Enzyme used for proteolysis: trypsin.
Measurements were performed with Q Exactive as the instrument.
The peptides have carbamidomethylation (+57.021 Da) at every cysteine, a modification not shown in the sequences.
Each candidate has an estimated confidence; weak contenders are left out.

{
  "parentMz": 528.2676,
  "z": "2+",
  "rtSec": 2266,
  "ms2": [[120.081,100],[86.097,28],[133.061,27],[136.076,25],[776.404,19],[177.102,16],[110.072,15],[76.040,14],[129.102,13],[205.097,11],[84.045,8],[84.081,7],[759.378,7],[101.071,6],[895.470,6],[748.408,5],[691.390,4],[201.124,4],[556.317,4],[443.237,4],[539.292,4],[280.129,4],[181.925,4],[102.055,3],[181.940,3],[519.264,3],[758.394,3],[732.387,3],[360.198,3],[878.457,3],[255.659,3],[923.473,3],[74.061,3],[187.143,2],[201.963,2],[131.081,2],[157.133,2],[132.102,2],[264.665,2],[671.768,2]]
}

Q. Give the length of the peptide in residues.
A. 10 residues long.

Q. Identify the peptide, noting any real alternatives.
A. QGRTLYGFGG
Match confidence: 0.99

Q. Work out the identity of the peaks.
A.
- y1, 76.040
- y2, 133.061
- y3, 280.129
- b4, 443.237
- b5, 556.317
- b6^2+, 360.198
- b7, 776.404
- b8, 923.473
- b5-17, 539.292
- b7-18, 758.394
- b7-17, 759.378
- a1, 101.071
- a7, 748.408
- p-18^2+, 519.264
- int(GF-28), 177.102
- int(GF), 205.097
- T immonium, 74.061
- Q-17 immonium, 84.045
- L/I immonium, 86.097
- F immonium, 120.081
- Y immonium, 136.076

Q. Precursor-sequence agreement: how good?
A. Expected m/z 528.2671; deviation +1.0 ppm.